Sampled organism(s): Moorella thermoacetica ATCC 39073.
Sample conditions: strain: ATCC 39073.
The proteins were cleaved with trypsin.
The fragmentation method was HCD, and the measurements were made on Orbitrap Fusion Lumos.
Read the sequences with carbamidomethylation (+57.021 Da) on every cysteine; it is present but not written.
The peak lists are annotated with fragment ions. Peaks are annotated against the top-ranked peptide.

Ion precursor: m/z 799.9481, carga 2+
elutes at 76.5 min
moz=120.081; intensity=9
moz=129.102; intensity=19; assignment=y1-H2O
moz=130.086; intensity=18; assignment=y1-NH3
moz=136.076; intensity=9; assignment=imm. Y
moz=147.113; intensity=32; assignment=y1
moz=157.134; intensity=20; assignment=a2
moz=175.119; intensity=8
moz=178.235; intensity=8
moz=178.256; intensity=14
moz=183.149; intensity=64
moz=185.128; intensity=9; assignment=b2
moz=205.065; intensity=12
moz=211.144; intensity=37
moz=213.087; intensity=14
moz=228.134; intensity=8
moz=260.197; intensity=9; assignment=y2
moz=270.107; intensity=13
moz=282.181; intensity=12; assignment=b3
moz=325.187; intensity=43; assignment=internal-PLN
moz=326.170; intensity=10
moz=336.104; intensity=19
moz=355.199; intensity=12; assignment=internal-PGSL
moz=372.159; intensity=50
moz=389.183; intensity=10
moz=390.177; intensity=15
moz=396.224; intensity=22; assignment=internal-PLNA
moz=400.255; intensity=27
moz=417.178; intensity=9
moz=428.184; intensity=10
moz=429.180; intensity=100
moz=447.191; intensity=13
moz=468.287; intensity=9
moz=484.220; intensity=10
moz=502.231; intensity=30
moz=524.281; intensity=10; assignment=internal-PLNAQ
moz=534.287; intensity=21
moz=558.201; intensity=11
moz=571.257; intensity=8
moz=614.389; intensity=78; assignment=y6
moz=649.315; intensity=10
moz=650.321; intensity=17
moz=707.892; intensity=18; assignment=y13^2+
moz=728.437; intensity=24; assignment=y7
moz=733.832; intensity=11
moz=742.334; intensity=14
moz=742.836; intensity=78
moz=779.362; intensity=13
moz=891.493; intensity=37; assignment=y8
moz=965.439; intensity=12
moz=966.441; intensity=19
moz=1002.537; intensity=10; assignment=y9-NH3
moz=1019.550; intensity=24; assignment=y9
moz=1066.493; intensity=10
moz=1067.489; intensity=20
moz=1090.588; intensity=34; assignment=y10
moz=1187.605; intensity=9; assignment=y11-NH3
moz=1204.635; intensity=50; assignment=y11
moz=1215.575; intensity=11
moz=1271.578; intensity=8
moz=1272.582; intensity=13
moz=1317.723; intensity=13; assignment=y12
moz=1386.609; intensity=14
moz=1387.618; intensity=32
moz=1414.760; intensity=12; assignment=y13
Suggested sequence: ALPLNAQYNPGSLIK 99%
Modifications: none | Intensity explained: 39% | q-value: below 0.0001 | From protein: RNA binding S1 (Moth_0352, Q2RLK3) | Residues: 153-167 | Observed mass: 1597.882 Da | Residues the ladder does not order: A1-L2, P10-L13